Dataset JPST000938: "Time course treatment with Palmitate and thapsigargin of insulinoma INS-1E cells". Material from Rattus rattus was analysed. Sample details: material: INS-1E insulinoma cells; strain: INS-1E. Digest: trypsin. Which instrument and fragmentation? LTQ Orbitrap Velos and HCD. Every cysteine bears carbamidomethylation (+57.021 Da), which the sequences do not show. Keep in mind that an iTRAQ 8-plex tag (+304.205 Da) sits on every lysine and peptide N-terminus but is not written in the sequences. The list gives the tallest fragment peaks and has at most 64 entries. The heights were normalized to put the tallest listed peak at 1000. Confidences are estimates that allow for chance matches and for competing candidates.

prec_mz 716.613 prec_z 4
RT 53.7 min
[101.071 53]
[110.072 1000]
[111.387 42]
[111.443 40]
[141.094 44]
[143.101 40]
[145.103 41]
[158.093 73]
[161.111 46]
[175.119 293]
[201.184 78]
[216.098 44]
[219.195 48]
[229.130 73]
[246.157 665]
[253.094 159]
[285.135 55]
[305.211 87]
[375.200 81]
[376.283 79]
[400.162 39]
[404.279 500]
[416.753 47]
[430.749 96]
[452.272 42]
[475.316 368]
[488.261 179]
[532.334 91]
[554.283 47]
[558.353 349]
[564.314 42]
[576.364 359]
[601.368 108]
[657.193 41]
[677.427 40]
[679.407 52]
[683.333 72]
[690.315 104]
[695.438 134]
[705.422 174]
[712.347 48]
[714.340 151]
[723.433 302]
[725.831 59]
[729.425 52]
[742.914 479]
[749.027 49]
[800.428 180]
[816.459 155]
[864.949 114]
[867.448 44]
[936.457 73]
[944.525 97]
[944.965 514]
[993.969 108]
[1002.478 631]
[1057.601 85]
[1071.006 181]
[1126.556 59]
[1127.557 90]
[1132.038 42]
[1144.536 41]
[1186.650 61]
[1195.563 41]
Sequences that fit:
1. VATFHDCEDAARELQSQILEAR (99%)
Modifications: only the fixed ones | Calculated mass: 2862.4237 Da | Cleavages seen: 19 of 21 | Protein match: Dolichol-phosphate mannosyltransferase subunit 3 (Dpm3, D3ZIJ5) | Position in protein: 61-82 | Measured neutral mass: 2862.423 Da | Stretches of unproven order: A11-R12
Assigned peaks:
[101.071 53] (Q immonium)
[110.072 1000] (H immonium)
[111.387 42] (unassigned)
[111.443 40] (unassigned)
[141.094 44] (unassigned)
[143.101 40] (unassigned)
[145.103 41] (unassigned)
[158.093 73] (y1-NH3)
[161.111 46] (unassigned)
[175.119 293] (y1)
[201.184 78] (unassigned)
[216.098 44] (internal-QS)
[219.195 48] (unassigned)
[229.130 73] (y2-NH3)
[246.157 665] (y2)
[253.094 159] (internal-HD)
[285.135 55] (internal-FH)
[305.211 87] (tag ion)
[375.200 81] (y3)
[376.283 79] (a1)
[400.162 39] (internal-FHD)
[404.279 500] (b1)
[416.753 47] (unassigned)
[430.749 96] (b5++)
[452.272 42] (unassigned)
[475.316 368] (b2)
[488.261 179] (b6++)
[532.334 91] (unassigned)
[554.283 47] (unassigned)
[558.353 349] (b3-H2O)
[564.314 42] (unassigned)
[576.364 359] (b3)
[601.368 108] (y5)
[657.193 41] (unassigned)
[677.427 40] (unassigned)
[679.407 52] (unassigned)
[683.333 72] (b15+++)
[690.315 104] (b9++)
[695.438 134] (a4)
[705.422 174] (b4-H2O)
[712.347 48] (b16+++)
[714.340 151] (y18+++)
[723.433 302] (b4)
[725.831 59] (b10++)
[729.425 52] (y6)
[742.914 479] (y13++)
[749.027 49] (unassigned)
[800.428 180] (y14++)
[816.459 155] (y7)
[864.949 114] (y15++)
[867.448 44] (unassigned)
[936.457 73] (y16-NH3++)
[944.525 97] (y8)
[944.965 514] (y16++)
[993.969 108] (y17-NH3++)
[1002.478 631] (y17++)
[1057.601 85] (y9)
[1071.006 181] (y18++)
[1126.556 59] (unassigned)
[1127.557 90] (unassigned)
[1132.038 42] (b17++)
[1144.536 41] (y19++)
[1186.650 61] (y10)
[1195.563 41] (unassigned)